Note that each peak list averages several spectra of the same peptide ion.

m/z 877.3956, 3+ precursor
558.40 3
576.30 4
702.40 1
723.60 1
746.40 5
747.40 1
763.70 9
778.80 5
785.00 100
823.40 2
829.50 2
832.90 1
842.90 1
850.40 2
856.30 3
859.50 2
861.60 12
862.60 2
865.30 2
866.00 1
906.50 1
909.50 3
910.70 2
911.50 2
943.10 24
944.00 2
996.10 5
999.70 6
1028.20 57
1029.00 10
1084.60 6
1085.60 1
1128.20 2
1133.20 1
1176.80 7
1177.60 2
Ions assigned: b(5)-H2O 558.40; b(5) 576.30; b(7) 746.40; y(20)³⁺ 785.00; y(14)²⁺ 861.60; b(8) 909.50; y(15)²⁺ 943.10; y(16)²⁺ 999.70; y(17)²⁺ 1028.20; y(18)²⁺ 1084.60; y(20)²⁺ 1176.80
Sequences that fit:
1) YDPSIGIYGM[+15.9949]DFYVVM[+15.9949]DRPGM[+15.9949]R, probability 90%
Modified residues: oxidation on M10, oxidation on M16 and oxidation on M21 | Chemical formula: C116H172N28O36S3 | Bond coverage: 6 of 21

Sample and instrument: organism=Schizosaccharomyces pombe. The peptide ions were fragmented by CID. Fragment m/z values are accurate only to about 0.5.